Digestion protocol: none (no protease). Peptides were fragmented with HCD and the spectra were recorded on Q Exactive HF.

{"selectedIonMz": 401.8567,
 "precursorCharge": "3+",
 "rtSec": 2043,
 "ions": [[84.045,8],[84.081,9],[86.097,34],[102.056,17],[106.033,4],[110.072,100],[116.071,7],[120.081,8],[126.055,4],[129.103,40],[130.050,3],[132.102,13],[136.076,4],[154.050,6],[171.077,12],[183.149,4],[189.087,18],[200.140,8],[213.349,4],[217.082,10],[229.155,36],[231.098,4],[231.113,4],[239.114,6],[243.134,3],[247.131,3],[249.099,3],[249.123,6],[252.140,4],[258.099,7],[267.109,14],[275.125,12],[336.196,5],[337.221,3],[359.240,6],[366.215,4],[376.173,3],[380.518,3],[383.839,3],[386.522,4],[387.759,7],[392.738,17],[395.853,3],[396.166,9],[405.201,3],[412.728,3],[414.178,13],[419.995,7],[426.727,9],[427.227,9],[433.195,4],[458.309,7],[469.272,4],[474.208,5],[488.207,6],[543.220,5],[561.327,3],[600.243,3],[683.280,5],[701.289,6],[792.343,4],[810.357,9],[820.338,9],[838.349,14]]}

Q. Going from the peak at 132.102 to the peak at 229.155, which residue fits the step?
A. A residue mass of 97.053, that of proline (P), matches the observed gap of 97.053.

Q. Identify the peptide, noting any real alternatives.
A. HEFEGTHHPL
Confidence in the match: high
Other contenders: none

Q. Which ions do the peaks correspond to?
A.
110.072 H immonium
229.155 y2
86.097 L/I immonium
102.056 E immonium
267.109 b2
838.349 b7
414.178 b3
132.102 y1
275.125 int. HH
820.338 b7-H2O
396.166 b3-H2O
810.357 a7
120.081 F immonium
84.045 E-H2O immonium
239.114 a2
701.289 b6
488.207 b8 2+
683.280 b6-H2O
543.220 b4
433.195 int. GTHH
366.215 y3
252.140 y4 2+
249.099 b2-H2O
247.131 int. HH-CO
395.853 parent-H2O 3+
376.173 int. THH
600.243 b5